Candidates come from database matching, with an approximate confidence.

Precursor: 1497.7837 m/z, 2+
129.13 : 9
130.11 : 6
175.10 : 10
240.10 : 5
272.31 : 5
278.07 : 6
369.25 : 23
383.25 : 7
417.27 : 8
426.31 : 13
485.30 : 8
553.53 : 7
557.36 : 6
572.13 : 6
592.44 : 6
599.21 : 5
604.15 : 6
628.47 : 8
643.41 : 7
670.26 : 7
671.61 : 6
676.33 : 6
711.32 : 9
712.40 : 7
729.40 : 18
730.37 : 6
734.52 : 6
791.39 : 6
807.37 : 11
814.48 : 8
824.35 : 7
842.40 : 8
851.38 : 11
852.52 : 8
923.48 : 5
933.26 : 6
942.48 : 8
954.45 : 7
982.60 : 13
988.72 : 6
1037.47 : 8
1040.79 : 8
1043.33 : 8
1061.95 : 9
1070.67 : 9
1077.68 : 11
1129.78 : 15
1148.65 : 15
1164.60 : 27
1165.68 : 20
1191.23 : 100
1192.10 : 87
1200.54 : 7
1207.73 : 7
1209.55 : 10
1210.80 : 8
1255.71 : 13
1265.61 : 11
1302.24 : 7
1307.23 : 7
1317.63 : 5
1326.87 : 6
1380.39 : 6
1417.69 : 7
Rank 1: SSILEQALPNDILFSTTPPYHSTLPPR
Confidence in the match: good
PTMs: none | Formula: C136H212N34O42 | Theoretical neutral mass: 2993.5498 Da | Precursor mass error: +1.0 ppm | Backbone bonds with an ion: 8 of 26 | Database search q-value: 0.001 | Protein: Signal-induced proliferation-associated 1-like protein 2 (Sipa1l2, Q80TE4) | Position in protein: 1506-1532 | Species: Mus musculus
What each peak is:
mz,ion
1164.60,y10
369.25,y3
1165.68,y10 iso1
729.40,b7
807.37,y7
1265.61,y11
175.10,b2 or y1
711.32,b7-18
814.48,a8
842.40,b8
824.35,b8-18
383.25,b4-18
670.26,y6
730.37,b7 iso1
272.31,y2

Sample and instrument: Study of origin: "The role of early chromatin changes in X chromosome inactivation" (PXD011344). Source organism: Mus musculus. Conditions of this sample: strain: TX1072 female embryonic stem cell line or derived clone; material: embryonic stem cell nuclear extract; extract: anti-FLAG immunoprecipitation, on-bead digest. The proteins had been digested by trypsin. The mass spectrometer used was Orbitrap Fusion, with HCD as the fragmentation method. Fragment masses are of low resolution, good to about 0.5 m/z.